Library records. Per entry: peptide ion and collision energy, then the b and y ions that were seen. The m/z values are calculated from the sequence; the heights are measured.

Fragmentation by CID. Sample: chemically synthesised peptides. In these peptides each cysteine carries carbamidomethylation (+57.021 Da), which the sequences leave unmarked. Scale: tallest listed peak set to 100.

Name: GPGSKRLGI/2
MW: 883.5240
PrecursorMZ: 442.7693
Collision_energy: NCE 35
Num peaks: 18
155.081 15 b2
189.123 6 y2
212.103 6 b3
292.169 9 b6(2+)
299.135 12 b4
302.207 3 y3
337.221 15 y6(2+)
348.711 21 b7(2+)
365.732 55 y7(2+)
377.222 48 b8(2+)
414.259 100 y8(2+)
427.230 6 b5
458.309 33 y4
583.331 12 b6
586.404 45 y5
673.436 48 y6
696.415 3 b7
730.457 82 y7

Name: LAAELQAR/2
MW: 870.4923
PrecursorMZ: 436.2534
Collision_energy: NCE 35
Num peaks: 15
175.119 5 y1
185.128 28 b2
246.156 7 y2
256.166 7 b3
344.193 100 y6(2+)
374.215 18 y3
379.711 21 y7(2+)
385.208 19 b4
487.299 25 y4
498.292 7 b5
616.341 16 y5
626.351 4 b6
687.378 83 y6
697.388 4 b7
758.416 9 y7

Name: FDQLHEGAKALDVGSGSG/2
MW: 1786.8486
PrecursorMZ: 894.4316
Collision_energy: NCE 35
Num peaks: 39
307.125 2 y4
364.146 17 y5
391.161 16 b3
463.215 35 y6
481.251 4 y11(2+)
504.245 9 b4
509.762 4 y12(2+)
513.754 4 b9(2+)
549.272 7 b10(2+)
574.283 2 y13(2+)
578.242 16 y7
605.814 10 b11(2+)
641.304 45 b5
642.813 7 y14(2+)
663.328 23 b12(2+)
691.326 18 y8
699.355 17 y15(2+)
712.862 58 b13(2+)
741.373 33 b14(2+)
762.363 20 y9
763.384 35 y16(2+)
770.347 73 b6
784.889 59 b15(2+)
813.400 36 b16(2+)
820.897 20 y17(2+)
827.368 23 b7
856.916 79 b17(2+)
898.405 28 b8
961.495 12 y11
1018.516 67 y12
1026.500 37 b9
1097.537 14 b10
1147.559 49 y13
1210.621 78 b11
1284.618 54 y14
1325.648 100 b12
1397.702 10 y15
1424.717 76 b13
1481.738 6 b14

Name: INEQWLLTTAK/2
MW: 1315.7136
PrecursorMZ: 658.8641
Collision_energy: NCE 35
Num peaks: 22
218.150 5 y2
228.134 18 b2
319.198 22 y3
357.177 20 b3
416.750 9 y7(2+)
420.245 79 y4
480.779 4 y8(2+)
485.235 21 b4
533.329 65 y5
545.301 13 y9(2+)
602.322 35 y10(2+)
646.413 58 y6
671.315 18 b5
784.399 23 b6
832.493 100 y7
897.483 28 b7
960.551 53 y8
998.531 9 b8
1089.594 71 y9
1099.578 5 b9
1170.615 7 b10
1203.637 6 y10

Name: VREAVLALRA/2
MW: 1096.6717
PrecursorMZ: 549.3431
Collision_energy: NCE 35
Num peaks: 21
246.156 1 y2
256.177 5 b2
272.184 1 y5(2+)
357.237 3 y7(2+)
359.240 4 y3
370.227 2 b7(2+)
385.219 4 b3
421.758 3 y8(2+)
426.769 7 b8(2+)
430.277 6 y4
456.257 6 b4
499.809 11 y9(2+)
504.819 100 b9(2+)
543.361 10 y5
555.325 3 b5
642.430 9 y6
668.409 10 b6
713.467 25 y7
739.446 26 b7
842.509 20 y8
852.530 13 b8

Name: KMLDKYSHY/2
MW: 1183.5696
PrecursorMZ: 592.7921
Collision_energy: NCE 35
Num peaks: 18
260.143 4 b2
319.140 8 y2
373.227 4 b3
406.172 7 y3
406.682 2 y6(2+)
463.224 3 y7(2+)
488.254 31 b4
502.255 100 b8(2+)
528.745 31 y8(2+)
569.235 17 y4
616.349 7 b5
697.330 28 y5
779.412 4 b6
812.357 16 y6
866.444 6 b7
925.441 36 y7
1003.503 2 b8
1056.482 28 y8

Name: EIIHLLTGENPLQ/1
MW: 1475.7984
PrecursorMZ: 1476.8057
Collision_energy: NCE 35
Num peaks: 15
493.277 5 b4
606.361 19 b5
719.445 24 b6
758.368 8 y7
820.493 22 b7
871.452 12 y8
877.514 8 b8
984.536 8 y9
1006.557 45 b9
1120.600 100 b10
1121.595 38 y10
1217.652 12 b11
1234.679 9 y11
1330.737 65 b12
1347.763 5 y12

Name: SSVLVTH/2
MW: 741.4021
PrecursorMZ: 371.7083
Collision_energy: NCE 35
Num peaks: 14
156.077 33 y1
175.071 31 b2
235.142 2 y4(2+)
257.124 19 y2
274.140 22 b3
284.676 31 y5(2+)
328.192 5 y6(2+)
356.193 94 y3
387.224 22 b4
469.277 100 y4
486.292 9 b5
568.345 81 y5
587.340 6 b6
655.377 2 y6

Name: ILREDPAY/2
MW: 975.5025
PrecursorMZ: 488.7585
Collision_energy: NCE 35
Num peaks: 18
182.081 50 y1
227.175 3 b2
253.118 4 y2
314.177 1 b5(2+)
350.171 19 y3
362.703 9 b6(2+)
375.674 5 y6(2+)
383.277 6 b3
398.222 59 b7(2+)
432.217 2 y7(2+)
465.198 1 y4
512.319 1 b4
594.241 2 y5
627.346 26 b5
724.399 7 b6
750.342 8 y6
795.436 100 b7
863.426 1 y7